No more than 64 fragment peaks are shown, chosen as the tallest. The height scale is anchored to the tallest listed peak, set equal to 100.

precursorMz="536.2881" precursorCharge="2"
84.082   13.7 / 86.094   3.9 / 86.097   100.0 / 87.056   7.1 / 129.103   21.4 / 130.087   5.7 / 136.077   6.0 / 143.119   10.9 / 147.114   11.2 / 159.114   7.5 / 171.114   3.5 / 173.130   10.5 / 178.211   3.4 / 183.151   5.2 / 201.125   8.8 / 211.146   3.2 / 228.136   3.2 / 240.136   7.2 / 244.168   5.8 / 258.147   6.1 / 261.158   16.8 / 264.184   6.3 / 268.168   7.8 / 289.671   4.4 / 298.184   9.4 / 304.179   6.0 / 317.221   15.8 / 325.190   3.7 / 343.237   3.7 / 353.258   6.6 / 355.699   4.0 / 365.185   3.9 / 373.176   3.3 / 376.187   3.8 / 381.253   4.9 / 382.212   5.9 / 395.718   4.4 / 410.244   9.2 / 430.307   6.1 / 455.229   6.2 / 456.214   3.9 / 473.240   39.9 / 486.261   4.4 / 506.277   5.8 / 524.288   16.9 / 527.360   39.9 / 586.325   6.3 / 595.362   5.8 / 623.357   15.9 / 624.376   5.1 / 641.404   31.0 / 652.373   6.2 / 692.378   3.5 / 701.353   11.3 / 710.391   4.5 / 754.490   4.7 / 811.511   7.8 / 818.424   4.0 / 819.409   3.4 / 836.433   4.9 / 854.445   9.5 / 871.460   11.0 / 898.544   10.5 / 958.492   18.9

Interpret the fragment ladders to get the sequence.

Precursor record: m/z 536.2881 | charge 2+ | neutral mass 1070.562 Da.

Reading from the C-terminal end, the y series starts at water plus a proton (19.018):
y1 147.114: +128.096 = K
y2 261.158: +114.044 = N
y3 376.187: +115.029 = a gap consistent with D
y4 473.240: +97.053 = P
y5 586.325: +113.085 = L/I
y6 701.353: +115.028 = D
y8 871.460: +170.107 = tentatively A + V, or G + L/I, order unknown
y9 958.492: +87.032 = S
Final y -> MH+: 113.08 = L/I

From a start of one proton (1.007), the b ions read from the N-terminal end:
b2 201.125: +200.118 = tentatively L/I + S, or T + V, order unknown
b3 258.147: +57.022 = G
b5 486.261: +228.114 = tentatively D + L/I, or E + V, order unknown

Between the cleavages of b 258.147 and y 701.353, by the precursor mass: 113.08 = L/I

The steps fix LSGLDLP{115.029}NK, where a mass stands for residues that they leave open. Mass does not tell L from I, so L stands for either.

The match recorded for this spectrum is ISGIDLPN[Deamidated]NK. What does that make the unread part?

- N[Deamidated]: calculated 115.027, observed 115.029
The whole peptide comes to 1070.561 Da, against 1070.562 measured.

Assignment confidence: 95%
Other possibilities: ISGIDLPNN[Deamidated]K (prob. 5%)
Matched peaks (first sequence):
84.082 immonium K-NH3
86.097 immonium L/I
87.056 immonium N
129.103 y1-H2O
130.087 y1-NH3
143.119 internal-GI-CO
147.114 y1
171.114 internal-GI
173.130 a2
183.151 internal-LP-CO
201.125 b2
211.146 internal-LP
240.136 b3-H2O
258.147 b3
261.158 y2
373.176 internal-SGID
376.187 y3
455.229 y4-H2O
456.214 y4-NH3
473.240 y4
486.261 b5
586.325 y5
701.353 y6
871.460 y8
958.492 y9